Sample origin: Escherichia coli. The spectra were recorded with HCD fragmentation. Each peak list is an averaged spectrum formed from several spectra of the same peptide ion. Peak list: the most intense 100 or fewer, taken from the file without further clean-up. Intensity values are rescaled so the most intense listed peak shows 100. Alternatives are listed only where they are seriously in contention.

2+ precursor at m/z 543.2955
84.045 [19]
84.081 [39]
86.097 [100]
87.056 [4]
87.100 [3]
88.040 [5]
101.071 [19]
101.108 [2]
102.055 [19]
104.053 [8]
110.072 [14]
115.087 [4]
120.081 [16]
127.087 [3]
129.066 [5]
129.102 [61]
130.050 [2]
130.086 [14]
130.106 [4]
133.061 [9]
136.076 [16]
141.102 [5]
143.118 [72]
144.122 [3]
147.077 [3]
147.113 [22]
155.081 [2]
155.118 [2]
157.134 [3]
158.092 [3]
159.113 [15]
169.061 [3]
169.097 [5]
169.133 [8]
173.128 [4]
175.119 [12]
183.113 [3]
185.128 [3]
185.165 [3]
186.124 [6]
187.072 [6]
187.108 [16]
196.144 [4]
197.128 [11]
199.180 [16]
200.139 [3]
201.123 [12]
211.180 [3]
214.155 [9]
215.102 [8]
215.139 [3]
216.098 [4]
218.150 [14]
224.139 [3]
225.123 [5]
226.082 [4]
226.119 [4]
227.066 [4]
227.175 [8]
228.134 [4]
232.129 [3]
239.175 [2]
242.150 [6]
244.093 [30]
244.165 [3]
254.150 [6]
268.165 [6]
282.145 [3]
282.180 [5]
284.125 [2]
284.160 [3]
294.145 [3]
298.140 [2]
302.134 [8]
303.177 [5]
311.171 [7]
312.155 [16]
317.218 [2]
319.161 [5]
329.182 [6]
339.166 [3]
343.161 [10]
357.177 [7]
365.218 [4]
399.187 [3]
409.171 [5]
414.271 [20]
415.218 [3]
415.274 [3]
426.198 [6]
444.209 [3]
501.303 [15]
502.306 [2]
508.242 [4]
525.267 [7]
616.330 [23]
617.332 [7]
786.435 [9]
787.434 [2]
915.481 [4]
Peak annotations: 147.113 -> y1 +K, 218.150 -> y2 +A, 317.218 -> y3 +V, 414.271 -> y4 +P, 501.303 -> y5 +S, 616.330 -> y6 +N(+0.98), 786.435 -> y8 +GI, 915.481 -> y9 +E, 357.177 -> b4, 129.102 -> y1-H2O, 130.086 -> y1-NH3, 200.139 -> y2-H2O, 201.123 -> y2-NH3, 242.150 -> y5-H2O++, 282.145 -> b3-H2O, 339.166 -> b4-H2O, 143.118 -> a2, 329.182 -> a4, 268.165 -> int. PVA, 284.160 -> int. SPV, 399.187 -> int. N(+0.98)SPV, 84.045 -> immonium E-H2O, 84.081 -> immonium K-NH3, 86.097 -> immonium L/I, 101.108 -> immonium K, 102.055 -> immonium E, 87.100 -> immonium L/I isotope, 130.106 -> y1-H2O isotope, 144.122 -> a2 isotope, 415.274 -> y4 isotope, 502.306 -> y5 isotope, 617.332 -> y6 isotope, 787.434 -> y8 isotope
Suggested sequence: GLEGIN(+0.98)SPVAK
Estimated probability: 99%
Formula: C47H80N12O17; Calculated mass: 1084.5764 Da; Explained intensity: 54%; Bond coverage: 9 of 10; Protein match: Aspartate--tRNA ligase (aspS, P21889); Protein's organism: Escherichia coli